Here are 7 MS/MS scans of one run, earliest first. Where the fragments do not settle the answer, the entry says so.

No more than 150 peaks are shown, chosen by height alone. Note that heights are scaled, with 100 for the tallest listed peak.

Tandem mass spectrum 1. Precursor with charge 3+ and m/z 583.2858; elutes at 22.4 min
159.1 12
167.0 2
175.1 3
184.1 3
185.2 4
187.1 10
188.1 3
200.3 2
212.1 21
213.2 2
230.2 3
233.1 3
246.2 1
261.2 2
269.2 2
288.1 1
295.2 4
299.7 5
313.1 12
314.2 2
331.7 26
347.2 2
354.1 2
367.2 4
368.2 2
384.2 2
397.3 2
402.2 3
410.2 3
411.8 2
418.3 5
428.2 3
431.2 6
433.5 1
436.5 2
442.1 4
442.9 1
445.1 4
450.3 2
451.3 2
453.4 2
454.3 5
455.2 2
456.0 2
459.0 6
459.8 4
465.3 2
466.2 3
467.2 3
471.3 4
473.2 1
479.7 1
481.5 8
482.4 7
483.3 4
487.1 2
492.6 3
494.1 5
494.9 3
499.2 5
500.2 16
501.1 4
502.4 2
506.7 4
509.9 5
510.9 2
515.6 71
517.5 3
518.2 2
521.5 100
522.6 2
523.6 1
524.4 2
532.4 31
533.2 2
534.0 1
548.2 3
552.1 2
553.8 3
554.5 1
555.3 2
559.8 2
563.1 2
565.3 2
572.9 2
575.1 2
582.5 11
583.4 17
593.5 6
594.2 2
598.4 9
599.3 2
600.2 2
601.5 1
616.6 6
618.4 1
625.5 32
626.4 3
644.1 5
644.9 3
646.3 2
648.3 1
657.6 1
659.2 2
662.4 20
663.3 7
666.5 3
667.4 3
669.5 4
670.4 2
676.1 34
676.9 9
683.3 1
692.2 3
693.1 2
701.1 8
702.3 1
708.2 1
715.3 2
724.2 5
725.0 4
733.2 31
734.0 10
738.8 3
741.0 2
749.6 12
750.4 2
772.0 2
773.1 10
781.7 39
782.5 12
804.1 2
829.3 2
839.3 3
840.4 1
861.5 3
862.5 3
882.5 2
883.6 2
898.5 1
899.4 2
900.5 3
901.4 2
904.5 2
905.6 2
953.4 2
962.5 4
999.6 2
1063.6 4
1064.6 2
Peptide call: no peptide assigned
Observed mass: 1746.836 Da

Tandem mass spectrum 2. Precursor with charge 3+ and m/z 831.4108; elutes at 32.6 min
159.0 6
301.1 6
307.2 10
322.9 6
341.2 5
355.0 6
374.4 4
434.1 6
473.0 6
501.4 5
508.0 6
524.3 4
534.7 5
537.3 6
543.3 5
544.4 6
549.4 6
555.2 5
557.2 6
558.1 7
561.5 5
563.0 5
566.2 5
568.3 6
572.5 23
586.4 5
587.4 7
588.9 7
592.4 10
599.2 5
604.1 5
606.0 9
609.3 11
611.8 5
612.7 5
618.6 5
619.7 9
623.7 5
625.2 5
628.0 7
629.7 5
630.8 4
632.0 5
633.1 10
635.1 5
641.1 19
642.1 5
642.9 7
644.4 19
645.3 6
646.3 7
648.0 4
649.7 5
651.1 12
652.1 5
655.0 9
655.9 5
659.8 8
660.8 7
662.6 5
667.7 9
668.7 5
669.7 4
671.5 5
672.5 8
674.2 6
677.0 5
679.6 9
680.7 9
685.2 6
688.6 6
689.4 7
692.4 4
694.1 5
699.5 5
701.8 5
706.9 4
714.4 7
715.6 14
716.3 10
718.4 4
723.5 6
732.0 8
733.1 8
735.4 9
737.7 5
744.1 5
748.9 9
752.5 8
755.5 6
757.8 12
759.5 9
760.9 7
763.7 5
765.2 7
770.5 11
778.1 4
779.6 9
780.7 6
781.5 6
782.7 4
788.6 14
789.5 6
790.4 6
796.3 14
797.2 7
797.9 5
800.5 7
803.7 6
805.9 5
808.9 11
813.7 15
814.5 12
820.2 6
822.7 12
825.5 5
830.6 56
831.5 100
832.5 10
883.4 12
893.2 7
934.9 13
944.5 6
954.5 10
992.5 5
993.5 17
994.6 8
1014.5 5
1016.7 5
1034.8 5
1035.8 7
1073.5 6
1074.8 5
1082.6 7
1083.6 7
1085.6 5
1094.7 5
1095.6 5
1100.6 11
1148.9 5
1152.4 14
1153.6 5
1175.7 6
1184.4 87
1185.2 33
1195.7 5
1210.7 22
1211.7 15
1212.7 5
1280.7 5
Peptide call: no peptide assigned
Observed mass: 2491.211 Da

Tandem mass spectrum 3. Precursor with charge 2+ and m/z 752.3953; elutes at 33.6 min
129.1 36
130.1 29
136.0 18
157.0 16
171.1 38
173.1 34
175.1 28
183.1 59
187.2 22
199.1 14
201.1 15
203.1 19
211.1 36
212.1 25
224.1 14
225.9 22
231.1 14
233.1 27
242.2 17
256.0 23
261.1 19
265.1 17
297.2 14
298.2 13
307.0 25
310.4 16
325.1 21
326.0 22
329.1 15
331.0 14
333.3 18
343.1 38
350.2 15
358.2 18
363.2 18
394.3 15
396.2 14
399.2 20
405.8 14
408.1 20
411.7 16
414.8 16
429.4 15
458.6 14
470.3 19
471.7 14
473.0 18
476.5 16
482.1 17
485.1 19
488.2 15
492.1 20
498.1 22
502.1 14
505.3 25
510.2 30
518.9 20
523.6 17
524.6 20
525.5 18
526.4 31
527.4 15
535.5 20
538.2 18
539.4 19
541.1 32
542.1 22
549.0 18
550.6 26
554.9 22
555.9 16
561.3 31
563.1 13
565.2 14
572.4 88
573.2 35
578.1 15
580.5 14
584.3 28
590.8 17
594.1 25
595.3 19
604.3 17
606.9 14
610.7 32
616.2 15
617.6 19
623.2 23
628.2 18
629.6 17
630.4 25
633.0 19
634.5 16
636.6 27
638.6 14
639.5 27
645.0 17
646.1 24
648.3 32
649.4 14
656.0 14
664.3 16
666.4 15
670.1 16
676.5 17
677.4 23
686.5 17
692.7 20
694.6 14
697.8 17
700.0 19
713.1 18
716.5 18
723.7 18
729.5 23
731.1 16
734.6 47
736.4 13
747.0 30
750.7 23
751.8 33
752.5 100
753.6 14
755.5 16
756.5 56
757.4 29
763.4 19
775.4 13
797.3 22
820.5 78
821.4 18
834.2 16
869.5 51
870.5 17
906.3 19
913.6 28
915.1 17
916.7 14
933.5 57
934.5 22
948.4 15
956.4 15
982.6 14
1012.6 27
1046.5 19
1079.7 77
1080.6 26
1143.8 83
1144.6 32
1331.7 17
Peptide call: ATSTPIIGDVNIM(ox)R (99%)
Elemental formula: C63H110N18O22S
Precursor mass error: -0.2 ppm
Backbone bonds with an ion: 8 of 13
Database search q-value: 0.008
Source protein: DEAD/DEAH box helicase domain protein (Ccel_0124, B8I4F8)
Observed mass: 1502.776 Da
Annotated peaks: {"175.1": "y1", "648.3": "y5", "763.4": "y6", "820.5": "y7", "933.5": "y8", "1046.5": "y9", "1143.8": "y10", "572.4": "y10++", "1331.7": "y12", "173.1": "b2", "242.2": "b3-H2O", "343.1": "b4-H2O", "666.4": "y12++ or b7-H2O", "649.4": "y5 iso1", "821.4": "y7 iso1", "934.5": "y8 iso1", "1144.6": "y10 iso1"}

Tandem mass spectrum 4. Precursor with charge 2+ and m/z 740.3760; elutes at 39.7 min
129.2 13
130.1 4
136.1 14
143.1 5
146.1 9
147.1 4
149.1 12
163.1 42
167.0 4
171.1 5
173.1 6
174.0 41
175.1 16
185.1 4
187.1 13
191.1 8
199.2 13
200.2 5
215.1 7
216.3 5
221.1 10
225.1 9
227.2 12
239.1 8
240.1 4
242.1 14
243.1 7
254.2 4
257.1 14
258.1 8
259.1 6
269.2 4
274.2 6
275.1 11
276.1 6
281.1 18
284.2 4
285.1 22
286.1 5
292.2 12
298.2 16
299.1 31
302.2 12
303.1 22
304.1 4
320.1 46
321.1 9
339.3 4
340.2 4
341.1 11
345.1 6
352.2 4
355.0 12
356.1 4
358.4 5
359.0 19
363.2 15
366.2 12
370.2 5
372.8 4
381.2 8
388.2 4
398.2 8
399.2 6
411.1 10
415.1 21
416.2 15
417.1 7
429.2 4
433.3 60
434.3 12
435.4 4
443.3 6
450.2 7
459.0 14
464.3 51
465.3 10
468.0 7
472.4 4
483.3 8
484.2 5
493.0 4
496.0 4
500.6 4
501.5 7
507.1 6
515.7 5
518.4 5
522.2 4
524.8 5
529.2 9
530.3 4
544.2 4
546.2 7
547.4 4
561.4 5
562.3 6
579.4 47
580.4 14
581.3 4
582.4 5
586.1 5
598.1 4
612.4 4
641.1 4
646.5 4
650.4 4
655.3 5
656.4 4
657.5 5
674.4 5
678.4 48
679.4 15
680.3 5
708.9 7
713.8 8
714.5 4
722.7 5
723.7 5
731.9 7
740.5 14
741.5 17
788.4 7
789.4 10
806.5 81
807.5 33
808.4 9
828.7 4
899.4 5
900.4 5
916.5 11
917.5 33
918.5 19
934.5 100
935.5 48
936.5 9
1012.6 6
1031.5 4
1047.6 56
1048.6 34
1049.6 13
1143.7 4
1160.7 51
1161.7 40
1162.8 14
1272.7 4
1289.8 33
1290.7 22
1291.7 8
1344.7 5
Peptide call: no reliable match
Observed mass: 1478.737 Da

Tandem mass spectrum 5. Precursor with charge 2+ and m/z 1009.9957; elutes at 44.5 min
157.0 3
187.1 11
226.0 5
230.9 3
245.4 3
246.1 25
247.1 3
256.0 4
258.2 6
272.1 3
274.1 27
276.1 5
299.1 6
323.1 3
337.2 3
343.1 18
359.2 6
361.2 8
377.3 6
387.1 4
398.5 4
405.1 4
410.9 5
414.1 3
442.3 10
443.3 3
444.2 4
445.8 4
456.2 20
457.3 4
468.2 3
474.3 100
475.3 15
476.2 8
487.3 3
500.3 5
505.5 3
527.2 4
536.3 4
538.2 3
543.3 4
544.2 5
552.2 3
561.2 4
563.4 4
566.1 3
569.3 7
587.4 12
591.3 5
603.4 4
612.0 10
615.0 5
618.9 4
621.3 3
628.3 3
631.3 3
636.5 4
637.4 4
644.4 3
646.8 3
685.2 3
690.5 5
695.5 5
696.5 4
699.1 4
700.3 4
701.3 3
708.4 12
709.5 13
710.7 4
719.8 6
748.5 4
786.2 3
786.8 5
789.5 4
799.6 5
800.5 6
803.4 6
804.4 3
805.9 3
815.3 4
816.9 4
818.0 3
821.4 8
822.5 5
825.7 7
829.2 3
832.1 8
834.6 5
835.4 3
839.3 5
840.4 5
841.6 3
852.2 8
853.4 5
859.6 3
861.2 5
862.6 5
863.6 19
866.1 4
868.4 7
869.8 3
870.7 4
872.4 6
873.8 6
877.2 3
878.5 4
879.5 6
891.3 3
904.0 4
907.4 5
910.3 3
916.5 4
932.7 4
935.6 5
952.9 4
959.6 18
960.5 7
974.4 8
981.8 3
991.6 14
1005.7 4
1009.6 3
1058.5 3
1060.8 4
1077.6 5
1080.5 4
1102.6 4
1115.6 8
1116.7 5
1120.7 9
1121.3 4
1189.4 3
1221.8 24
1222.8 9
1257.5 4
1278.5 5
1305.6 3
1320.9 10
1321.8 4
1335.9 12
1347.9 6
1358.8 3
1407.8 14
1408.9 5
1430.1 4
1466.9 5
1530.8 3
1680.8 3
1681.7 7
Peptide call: no confident match
Observed mass: 2017.977 Da

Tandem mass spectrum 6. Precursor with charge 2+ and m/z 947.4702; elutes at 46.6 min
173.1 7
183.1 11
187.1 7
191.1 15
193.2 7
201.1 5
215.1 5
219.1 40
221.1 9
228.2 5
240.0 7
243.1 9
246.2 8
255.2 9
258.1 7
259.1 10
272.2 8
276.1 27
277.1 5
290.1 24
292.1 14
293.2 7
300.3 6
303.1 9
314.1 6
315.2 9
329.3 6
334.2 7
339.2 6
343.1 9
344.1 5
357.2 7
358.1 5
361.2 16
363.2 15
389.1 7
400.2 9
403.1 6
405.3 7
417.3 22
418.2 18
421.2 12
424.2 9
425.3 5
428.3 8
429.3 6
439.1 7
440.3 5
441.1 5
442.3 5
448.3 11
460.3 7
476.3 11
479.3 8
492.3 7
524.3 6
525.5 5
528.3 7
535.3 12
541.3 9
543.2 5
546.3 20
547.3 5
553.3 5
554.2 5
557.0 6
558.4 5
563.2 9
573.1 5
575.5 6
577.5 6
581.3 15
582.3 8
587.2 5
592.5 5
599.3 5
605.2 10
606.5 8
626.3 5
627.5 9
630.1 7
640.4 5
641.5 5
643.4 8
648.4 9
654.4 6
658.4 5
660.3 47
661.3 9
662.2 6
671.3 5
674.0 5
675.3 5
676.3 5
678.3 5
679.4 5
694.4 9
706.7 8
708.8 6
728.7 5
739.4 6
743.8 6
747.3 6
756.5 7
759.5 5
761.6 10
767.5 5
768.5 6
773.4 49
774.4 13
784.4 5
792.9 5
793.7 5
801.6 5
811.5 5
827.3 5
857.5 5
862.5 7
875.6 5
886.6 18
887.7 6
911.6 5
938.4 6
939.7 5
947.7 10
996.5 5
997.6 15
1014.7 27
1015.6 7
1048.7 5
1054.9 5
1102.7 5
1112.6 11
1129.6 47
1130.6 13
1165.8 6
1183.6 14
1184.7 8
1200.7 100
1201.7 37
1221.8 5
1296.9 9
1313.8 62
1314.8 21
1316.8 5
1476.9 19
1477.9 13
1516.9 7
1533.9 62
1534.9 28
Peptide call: unassigned
Observed mass: 1892.926 Da

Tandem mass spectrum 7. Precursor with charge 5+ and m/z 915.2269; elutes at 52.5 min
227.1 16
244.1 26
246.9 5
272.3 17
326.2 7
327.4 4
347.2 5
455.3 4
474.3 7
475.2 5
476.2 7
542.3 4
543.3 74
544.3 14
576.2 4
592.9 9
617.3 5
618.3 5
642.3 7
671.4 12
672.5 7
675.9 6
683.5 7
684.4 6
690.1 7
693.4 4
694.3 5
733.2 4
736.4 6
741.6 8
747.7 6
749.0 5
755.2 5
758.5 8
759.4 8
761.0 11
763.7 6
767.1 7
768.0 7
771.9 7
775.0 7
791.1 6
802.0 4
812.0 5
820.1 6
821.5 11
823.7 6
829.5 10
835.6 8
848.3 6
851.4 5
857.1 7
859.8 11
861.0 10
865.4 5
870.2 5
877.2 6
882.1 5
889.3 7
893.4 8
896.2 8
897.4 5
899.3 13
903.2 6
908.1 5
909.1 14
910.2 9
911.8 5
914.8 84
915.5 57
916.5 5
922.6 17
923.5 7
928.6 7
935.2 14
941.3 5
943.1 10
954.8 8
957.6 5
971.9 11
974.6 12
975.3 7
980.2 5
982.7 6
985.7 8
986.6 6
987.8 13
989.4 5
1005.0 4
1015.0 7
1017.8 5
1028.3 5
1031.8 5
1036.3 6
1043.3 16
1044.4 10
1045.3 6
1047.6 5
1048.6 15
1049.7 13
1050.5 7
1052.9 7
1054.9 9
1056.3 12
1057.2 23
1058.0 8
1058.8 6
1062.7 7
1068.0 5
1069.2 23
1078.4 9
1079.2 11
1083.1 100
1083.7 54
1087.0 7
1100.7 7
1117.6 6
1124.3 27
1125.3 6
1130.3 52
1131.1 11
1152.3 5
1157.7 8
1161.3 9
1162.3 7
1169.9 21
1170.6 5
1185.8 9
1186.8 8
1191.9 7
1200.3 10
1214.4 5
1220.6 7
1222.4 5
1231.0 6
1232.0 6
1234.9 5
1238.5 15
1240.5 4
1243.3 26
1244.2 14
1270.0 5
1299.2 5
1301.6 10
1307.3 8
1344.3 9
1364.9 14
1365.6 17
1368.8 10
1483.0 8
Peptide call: not identified
Observed mass: 4571.098 Da

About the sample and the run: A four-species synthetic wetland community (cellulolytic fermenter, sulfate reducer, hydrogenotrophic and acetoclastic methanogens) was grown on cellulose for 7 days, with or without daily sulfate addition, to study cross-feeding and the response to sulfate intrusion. For digestion, trypsin was used. Peptides were fragmented with HCD and the spectra were recorded on LTQ Orbitrap Elite. Low-resolution MS/MS; allow 0.5 m/z on fragment masses.